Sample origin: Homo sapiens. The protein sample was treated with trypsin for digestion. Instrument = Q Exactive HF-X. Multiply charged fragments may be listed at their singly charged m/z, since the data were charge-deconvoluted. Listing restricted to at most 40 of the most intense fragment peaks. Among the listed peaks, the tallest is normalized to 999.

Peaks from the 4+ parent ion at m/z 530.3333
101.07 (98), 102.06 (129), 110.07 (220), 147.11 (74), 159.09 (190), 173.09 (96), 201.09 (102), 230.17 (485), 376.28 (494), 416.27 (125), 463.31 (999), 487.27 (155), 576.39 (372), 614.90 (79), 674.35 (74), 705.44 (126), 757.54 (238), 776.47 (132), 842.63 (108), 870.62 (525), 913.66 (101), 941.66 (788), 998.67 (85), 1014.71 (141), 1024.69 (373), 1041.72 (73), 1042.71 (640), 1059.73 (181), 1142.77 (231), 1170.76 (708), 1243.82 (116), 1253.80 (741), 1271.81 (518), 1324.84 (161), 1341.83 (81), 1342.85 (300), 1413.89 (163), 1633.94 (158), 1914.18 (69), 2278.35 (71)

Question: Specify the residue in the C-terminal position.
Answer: K (lysine).

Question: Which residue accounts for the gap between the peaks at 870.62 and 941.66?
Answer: The gap amounts to 71.04; the matching residue is alanine (A) at residue mass 71.04.

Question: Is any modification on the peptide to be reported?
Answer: Yes, record a TMT 6/10/11-plex tag on the N-terminus, a TMT 6/10/11-plex tag on K2 and a TMT 6/10/11-plex tag on K14.

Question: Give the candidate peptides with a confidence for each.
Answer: [TMT6plex]-GK[TMT6plex]LLATQTAAELSK[TMT6plex]
Conf.: near certain

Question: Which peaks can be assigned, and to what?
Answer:
376.28: y1
463.31: y2
576.39: y3
705.44: y4
776.47: y5
757.54: b3
870.62: b4
941.66: b5
1042.71: b6
1170.76: b7
1271.81: b8
1342.85: b9
1413.89: b10
1024.69: b6-H2O
1253.80: b8-H2O
1324.84: b9-H2O
842.63: a4
913.66: a5
1014.71: a6
1142.77: a7
1243.82: a8
173.09: int AT
201.09: int AE
101.07: imm Q
102.06: imm E
230.17: intact tag

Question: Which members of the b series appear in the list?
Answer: b3, b4, b5, b6, b7, b8, b9 and b10.

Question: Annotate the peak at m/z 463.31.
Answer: Ion: y2. m/z: 463.31. Corresponds to the last 2 residues (SK), charge 1+.

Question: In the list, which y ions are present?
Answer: y1, y2, y3, y4 and y5.